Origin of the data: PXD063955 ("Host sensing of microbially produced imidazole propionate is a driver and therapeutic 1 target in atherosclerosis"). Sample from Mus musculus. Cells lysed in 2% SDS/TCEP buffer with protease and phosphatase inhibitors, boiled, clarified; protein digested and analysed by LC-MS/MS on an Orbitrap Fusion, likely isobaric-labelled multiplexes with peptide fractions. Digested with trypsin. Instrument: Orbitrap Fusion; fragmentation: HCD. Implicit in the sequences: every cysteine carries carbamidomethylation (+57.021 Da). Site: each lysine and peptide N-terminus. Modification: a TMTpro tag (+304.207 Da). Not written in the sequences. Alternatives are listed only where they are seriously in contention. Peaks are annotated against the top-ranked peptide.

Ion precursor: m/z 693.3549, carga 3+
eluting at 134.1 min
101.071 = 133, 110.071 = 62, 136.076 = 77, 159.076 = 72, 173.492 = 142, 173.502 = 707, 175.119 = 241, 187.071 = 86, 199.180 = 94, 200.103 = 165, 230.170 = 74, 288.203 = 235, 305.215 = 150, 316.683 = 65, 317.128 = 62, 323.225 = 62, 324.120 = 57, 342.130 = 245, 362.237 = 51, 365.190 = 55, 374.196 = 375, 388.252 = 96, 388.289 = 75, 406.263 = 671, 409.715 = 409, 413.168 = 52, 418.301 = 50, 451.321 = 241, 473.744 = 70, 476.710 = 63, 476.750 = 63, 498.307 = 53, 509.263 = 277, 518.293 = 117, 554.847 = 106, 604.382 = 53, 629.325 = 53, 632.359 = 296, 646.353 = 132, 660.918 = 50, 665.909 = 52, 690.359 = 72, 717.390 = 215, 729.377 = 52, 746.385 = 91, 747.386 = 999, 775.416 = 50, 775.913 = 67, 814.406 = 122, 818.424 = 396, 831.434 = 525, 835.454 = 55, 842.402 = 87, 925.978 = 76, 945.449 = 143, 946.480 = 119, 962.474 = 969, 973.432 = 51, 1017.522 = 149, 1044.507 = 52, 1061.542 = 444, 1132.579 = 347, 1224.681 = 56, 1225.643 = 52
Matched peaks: 101.071 (Imm-Q); 159.076 (int DA-CO); 175.119 (y1); 187.071 (int DA); 200.103 (int AQ); 288.203 (y2); 305.215 (tag ion); 317.128 (int MNA); 324.120 (int PED-H2O); 342.130 (int PED); 406.263 (b1); 413.168 (int PEDA); 518.293 (y4); 629.325 (y5-NH3); 632.359 (b3); 646.353 (y5); 717.390 (y6); 729.377 (b4-H2O); 747.386 (b4); 814.406 (y7-NH3); 818.424 (b5); 831.434 (y7); 945.449 (y8-NH3); 946.480 (b6); 962.474 (y8); 1017.522 (b7); 1044.507 (y9-NH3); 1061.542 (y9); 1132.579 (y10)
Best hit: TPEDAQAVMNAQTEIR (0.99)
Calculated mass: 2077.0435 Da | Mass error: -0.3 ppm | Cleavages seen: 13 of 15 | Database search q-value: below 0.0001 | Protein: La-related protein 7 (Larp7, Q05CL8) | Measured neutral mass: 2077.043 Da | Stretches of unproven order: P2-E3, T13-E14